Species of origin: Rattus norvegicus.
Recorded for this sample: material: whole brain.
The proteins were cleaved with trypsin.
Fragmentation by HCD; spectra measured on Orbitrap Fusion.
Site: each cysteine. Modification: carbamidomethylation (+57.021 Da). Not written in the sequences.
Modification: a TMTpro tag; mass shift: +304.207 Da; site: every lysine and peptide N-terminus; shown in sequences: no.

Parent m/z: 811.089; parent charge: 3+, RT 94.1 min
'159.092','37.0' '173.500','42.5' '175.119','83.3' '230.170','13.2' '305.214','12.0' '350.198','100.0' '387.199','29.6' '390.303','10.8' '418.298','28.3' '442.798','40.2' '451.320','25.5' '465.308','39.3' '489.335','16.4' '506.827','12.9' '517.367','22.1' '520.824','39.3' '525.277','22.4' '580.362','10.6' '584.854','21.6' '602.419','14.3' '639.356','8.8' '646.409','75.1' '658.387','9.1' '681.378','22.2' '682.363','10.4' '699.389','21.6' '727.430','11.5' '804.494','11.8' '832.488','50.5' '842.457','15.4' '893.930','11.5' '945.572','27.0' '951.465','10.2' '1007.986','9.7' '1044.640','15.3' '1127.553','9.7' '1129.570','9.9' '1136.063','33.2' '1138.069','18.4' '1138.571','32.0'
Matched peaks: y1 at 175.119, y3 at 387.199, y6 at 699.389, y6^2+ at 350.198, b1 at 418.298, b2 at 517.367, b3 at 646.409, b4 at 832.488, b5 at 945.572, b6 at 1044.640, y6-H2O at 681.378, y6-NH3 at 682.363, y9-NH3 at 951.465, a1 at 390.303, a4 at 804.494, internal-PDVGR at 525.277, W immonium at 159.092, whole tag at 305.214
Candidate: LVEWIVMQCGPDVGRPDR (99%)
Modifications: only the fixed ones
Elemental formula: C100[13C]7H172N28[15N]2O30S2
Calculated mass: 2430.2473 Da
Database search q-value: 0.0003